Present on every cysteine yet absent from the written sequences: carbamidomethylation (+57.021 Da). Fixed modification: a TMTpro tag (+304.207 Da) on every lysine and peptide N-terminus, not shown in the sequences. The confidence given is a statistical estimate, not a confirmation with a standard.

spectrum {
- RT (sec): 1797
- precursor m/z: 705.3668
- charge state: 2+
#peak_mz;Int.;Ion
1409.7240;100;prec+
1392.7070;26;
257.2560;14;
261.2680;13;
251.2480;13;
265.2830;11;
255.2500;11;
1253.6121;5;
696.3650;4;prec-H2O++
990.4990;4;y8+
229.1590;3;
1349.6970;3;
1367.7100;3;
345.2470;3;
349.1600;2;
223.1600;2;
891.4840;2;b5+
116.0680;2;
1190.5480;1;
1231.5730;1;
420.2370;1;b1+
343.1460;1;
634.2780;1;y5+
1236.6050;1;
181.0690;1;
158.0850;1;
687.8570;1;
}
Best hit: DSLRDESQR, probability 0.90
Molecular formula: C50[13C]7H97N17[15N]2O22 | Calculated mass: 1408.7231 Da | Precursor error: -2.9 ppm | Share of listed intensity explained: 49% | Bond coverage: 3 of 8 | Stretches of unproven order: S2-R4, E6-R9

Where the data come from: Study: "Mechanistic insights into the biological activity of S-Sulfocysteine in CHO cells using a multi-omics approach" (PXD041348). The biological material was derived from Cricetulus griseus. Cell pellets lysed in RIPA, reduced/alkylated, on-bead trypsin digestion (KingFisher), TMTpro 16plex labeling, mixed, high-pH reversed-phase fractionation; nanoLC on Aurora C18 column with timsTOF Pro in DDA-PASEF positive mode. Conditions of this sample: run type: fraction series; strain: CHO-K1 GS; material: cells; extract: tryptic peptides, high pH reversed-phase fraction; fraction: fraction 1. Proteins were digested with trypsin. Tandem mass spectra were obtained on timsTOF Pro.